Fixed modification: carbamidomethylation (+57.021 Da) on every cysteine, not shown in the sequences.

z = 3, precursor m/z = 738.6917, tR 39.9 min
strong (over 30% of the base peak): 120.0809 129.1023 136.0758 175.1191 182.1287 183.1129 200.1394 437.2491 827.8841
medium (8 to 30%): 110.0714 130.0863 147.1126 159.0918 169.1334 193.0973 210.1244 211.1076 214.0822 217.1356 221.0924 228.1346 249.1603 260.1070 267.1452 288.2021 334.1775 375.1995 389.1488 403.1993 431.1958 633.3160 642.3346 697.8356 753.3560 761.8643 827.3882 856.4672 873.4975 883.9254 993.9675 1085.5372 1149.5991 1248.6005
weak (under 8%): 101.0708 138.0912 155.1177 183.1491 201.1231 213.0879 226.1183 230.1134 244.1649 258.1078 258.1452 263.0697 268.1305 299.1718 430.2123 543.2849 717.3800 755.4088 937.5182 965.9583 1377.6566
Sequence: QVGYIMQEYNDTLQRAER (99%)
Mods: none
Formula: C94H148N28O32S
Bonds covered: 9 of 17
Neutral mass: 2213.053 Da
Ions assigned:
- a1, 101.07
- Y immonium, 136.08
- y1, 175.12
- internal GY-CO, 193.10
- a2, 200.14
- b2-H2O, 210.12
- b2-NH3, 211.11
- internal GY, 221.09
- b2, 228.13
- internal QE-CO, 230.11
- internal QE, 258.11
- internal MQ, 260.11
- b3-H2O, 267.15
- b3-NH3, 268.13
- internal GYI, 334.18
- y3, 375.20
- internal MQE, 389.15
- b4-H2O, 430.21
- b4-NH3, 431.20
- y7²⁺, 437.25
- y10²⁺, 633.32
- y5-NH3, 642.33
- y11²⁺, 697.84
- y12-NH3²⁺, 753.36
- y6-NH3, 755.41
- y12²⁺, 761.86
- y13²⁺, 827.39
- y13²⁺ iso1, 827.88
- y7-NH3, 856.47
- y7, 873.50
- y14²⁺, 883.93
- y16²⁺, 993.97
- y9-NH3, 1085.54
- y10-NH3, 1248.60

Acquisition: Experimental condition: run type: standard. Fragmentation mode: HCD. No biological sample was used; the peptides were synthesised.